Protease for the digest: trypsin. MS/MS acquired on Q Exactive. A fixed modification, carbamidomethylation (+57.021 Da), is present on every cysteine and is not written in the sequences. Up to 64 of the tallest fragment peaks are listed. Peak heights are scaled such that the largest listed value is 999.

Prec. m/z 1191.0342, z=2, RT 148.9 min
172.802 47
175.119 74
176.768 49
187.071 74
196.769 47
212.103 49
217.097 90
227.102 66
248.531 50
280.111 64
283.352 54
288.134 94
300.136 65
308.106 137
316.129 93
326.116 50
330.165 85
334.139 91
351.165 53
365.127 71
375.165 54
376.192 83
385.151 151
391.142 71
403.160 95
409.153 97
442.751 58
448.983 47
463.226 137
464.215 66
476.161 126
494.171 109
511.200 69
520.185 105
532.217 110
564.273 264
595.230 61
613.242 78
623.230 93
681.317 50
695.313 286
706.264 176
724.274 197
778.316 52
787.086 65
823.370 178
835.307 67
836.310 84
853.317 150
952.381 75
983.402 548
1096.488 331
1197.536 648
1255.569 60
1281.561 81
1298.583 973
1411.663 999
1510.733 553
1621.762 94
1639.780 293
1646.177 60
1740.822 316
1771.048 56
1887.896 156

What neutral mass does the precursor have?
Take the m/z, subtract 1.00728, multiply what remains by 2, and you get 2380.054 Da.

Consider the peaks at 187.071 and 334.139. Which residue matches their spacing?
Observed 147.068, residue mass 147.068, matched to phenylalanine (F).

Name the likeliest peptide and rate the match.
#1 EGFCFTEVLTTLCQMTSSNR 99%

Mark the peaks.
1411.663	y12+
1298.583	y11+
1197.536	y10+
1510.733	y13+
983.402	y8+
1096.488	y9+
1740.822	y15+
1639.780	y14+
695.313	y6+
564.273	y5+
724.274	b6-H2O+
823.370	y7+
1887.896	y16+
853.317	b7-H2O+
308.106	internal FC
463.226	y4+
476.161	b4-H2O+
494.171	b4+
409.153	internal CFT
1621.762	y14-H2O+
623.230	b5-H2O+
316.129	b3-H2O+
334.139	b3+
330.165	internal TEV
376.192	y3+
1281.561	y11-NH3+
952.381	b8-H2O+
187.071	b2+
175.119	y1+
365.127	internal GFC
391.142	internal CFT-H2O
280.111	internal FC-CO